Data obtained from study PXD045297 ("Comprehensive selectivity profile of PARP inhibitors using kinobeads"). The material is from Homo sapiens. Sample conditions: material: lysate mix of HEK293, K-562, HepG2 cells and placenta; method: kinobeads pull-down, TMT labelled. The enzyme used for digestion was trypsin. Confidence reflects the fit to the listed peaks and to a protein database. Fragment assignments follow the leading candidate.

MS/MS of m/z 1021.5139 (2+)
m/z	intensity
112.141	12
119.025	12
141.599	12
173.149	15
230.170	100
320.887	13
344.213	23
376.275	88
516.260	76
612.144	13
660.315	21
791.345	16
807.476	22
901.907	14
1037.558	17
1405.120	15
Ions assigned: intact tag (230.170) | b1 (344.213) | y1 (376.275) | b3 (516.260) | b5 (660.315) | y6 (807.476)
Top hit: (+229.16)-NGDGSMSQTQSGSTVK(+229.16)
Posterior probability: 0.90
Formula: C76[13C]8H142N22[15N]2O32S
Calculated monoisotopic mass: 2041.0152 Da
Share of listed intensity explained: 71%
Protein match: Protease 1 (P15636)
Residues: 296-311
Taxon: Achromobacter lyticus
Precursor neutral mass: 2041.013 Da
Residues the ladder does not order: G2-D3, G4-S5, M6-Q10, S11-V15